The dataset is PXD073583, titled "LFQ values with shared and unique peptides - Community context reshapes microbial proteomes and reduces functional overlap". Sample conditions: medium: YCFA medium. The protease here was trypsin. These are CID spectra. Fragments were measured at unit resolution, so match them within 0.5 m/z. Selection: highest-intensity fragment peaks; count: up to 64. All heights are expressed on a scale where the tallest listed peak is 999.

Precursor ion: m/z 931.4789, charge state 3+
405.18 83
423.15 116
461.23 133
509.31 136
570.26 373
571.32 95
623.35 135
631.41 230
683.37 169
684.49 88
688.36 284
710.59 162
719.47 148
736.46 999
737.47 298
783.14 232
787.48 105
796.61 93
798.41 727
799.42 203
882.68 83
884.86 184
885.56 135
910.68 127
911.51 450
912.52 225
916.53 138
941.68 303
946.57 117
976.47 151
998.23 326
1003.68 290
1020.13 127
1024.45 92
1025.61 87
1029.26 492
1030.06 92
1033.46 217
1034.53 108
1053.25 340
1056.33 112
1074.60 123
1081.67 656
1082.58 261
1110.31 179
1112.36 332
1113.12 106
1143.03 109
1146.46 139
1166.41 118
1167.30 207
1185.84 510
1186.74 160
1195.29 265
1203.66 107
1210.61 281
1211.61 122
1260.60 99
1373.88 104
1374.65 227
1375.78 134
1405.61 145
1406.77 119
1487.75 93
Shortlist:
1) NPIAINIPIGAEDTYEGLIDLFEM(+15.99)K, 90%
Calculated mass: 2791.3990 Da | Mass error: +5.7 ppm | Explained intensity: 65% | Bonds covered: 16 of 24 | Taxon: Butyrivibrio fibrisolvens | Observed mass: 2791.415 Da
Fragment matches: y3 at 423.15, y4 at 570.26, y5 at 683.37, y6 at 798.41, y7 at 911.51, y8 at 1024.45, y9 at 1081.67, y10 at 1210.61, y18^2 at 1029.26, b5 at 509.31, b6 at 623.35, b7 at 736.46, b9 at 946.57, b10 at 1003.68, b11 at 1074.60, b12 at 1203.66, b14^2 at 710.59, b18^2 at 941.68, b19^2 at 998.23, b21^2 at 1112.36, b22^2 at 1185.84, y3-H2O at 405.18, y18-H2O^2 at 1020.13, b7-NH3 at 719.47, b15-H2O^2 at 783.14, y4 M+1 at 571.32, y5 M+1 at 684.49, b7 M+1 at 737.47, y6 M+1 at 799.42, y7 M+1 at 912.52, y9 M+1 at 1082.58, y10 M+1 at 1211.61